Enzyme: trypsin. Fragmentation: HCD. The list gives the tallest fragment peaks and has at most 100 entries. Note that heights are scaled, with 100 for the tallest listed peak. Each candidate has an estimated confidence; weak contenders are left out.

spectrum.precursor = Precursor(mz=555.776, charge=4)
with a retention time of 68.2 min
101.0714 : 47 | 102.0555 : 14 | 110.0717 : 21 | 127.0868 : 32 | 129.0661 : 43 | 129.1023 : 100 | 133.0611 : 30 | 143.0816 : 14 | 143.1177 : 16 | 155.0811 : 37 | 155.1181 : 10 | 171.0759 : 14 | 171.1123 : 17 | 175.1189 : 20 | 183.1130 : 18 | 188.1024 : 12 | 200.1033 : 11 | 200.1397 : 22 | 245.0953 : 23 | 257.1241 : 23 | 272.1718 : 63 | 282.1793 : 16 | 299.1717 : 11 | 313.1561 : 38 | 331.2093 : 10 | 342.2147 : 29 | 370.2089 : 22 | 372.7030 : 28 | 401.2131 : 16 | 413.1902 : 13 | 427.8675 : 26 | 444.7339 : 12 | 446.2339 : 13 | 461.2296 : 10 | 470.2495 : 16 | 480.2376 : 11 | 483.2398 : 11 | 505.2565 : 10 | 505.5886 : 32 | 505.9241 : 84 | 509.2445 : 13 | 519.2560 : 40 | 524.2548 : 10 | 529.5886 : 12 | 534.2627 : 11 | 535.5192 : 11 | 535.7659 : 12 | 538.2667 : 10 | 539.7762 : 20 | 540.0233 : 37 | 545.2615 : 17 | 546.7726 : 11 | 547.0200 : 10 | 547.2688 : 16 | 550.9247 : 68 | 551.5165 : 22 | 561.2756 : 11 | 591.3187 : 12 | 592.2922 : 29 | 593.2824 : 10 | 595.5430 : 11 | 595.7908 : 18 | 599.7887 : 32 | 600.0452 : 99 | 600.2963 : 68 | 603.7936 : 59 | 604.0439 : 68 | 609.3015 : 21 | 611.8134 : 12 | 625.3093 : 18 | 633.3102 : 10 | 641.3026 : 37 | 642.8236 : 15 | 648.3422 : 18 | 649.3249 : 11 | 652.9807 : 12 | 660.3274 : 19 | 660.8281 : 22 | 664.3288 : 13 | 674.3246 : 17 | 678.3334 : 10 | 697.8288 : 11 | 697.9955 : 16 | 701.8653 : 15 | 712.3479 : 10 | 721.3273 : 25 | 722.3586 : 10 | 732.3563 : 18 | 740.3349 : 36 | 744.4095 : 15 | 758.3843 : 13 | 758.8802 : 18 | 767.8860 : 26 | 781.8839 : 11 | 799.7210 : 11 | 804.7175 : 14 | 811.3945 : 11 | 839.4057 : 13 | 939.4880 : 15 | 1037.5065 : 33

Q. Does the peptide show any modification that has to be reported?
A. Yes, the peptide has oxidation on M11.

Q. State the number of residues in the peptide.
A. 20 amino acid residues.

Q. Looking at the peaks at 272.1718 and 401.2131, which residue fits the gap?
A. The spacing of 129.0413 matches glutamate (E), whose residue mass is 129.0426.

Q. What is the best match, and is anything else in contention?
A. KAGPAKEQEPM[+15.9949]PTVDSHEPR
Confidence: 99%
Lower-ranked matches: none found

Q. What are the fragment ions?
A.
272.1718: y2
101.0714: imm. Q
519.2560: y9(2+)
313.1561: y5(2+)
540.0233: p-CH4SO(4+) iso1
641.3026: y11(2+)
740.3349: y6
1037.5065: y9
592.2922: b11(2+)
427.8675: y11(3+)
200.1397: b2
551.5165: p-NH3(4+)
110.0717: imm. H
609.3015: y11-CH4SO(2+)
539.7762: p-CH4SO(4+)
175.1189: y1
183.1130: b2-NH3
732.3563: b14-NH3(2+)
625.3093: y5
674.3246: y18(3+)
401.2131: y3
470.2495: b9(2+)
697.9955: y19(3+)
939.4880: b9
102.0555: imm. E
839.4057: y7
538.2667: y4
461.2296: b13(3+)

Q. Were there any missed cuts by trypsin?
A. 2 skipped, after K1 and K6.